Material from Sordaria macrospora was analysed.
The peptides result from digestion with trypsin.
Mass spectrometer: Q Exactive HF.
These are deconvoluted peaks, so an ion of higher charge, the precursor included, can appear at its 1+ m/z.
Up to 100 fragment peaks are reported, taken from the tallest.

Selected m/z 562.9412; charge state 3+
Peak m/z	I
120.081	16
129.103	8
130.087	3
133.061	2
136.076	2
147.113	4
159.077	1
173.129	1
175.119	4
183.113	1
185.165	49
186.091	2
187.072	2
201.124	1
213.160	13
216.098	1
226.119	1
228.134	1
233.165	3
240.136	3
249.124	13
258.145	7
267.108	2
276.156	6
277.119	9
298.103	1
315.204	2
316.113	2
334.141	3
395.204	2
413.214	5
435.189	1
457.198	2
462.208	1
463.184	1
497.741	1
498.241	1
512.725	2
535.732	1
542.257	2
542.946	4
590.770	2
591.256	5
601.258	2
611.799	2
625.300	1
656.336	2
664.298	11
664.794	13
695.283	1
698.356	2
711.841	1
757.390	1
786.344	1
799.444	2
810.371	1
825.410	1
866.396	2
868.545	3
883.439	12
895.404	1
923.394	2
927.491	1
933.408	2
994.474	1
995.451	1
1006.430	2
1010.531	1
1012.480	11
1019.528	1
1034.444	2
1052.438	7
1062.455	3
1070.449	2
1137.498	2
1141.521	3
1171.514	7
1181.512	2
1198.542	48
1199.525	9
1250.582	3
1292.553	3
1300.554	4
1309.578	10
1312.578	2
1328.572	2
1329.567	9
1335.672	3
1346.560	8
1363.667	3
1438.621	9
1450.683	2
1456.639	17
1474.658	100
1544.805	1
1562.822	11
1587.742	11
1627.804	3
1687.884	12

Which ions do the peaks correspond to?
1474.658 -> y12+ | 185.165 -> a2+ | 1198.542 -> y10+ | 1456.639 -> y12-H2O+ | 120.081 -> imm(F) | 249.124 -> internal FE-CO | 213.160 -> b2+ | 664.794 -> y11++ iso1 | 883.439 -> y7+ | 664.298 -> y11++ | 1012.480 -> y8+ | 1587.742 -> y13+ | 1309.578 -> y11-H2O+ | 277.119 -> internal FE | 129.103 -> y1-H2O+ | 258.145 -> y2-H2O+ | 276.156 -> y2+ | 413.214 -> y3+ | 147.113 -> y1+ | 1141.521 -> y9+ | 130.087 -> y1-NH3+ | 334.141 -> internal FEG | 590.770 -> y10-H2O++ | 698.356 -> y5+ | 542.257 -> y4+ | 1181.512 -> y10-NH3+ | 187.072 -> internal EG | 267.108 -> internal EH | 395.204 -> y3-H2O+ | 316.113 -> internal EGE | 298.103 -> internal EGE-H2O | 994.474 -> y8-H2O+ | 159.077 -> internal EG-CO | 498.241 -> y8-H2O++ iso1 | 463.184 -> internal FEGE | 995.451 -> y8-NH3+ | 497.741 -> y8-H2O++

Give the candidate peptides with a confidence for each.
1. VIFEGEEGQREHEK (prob. 99%)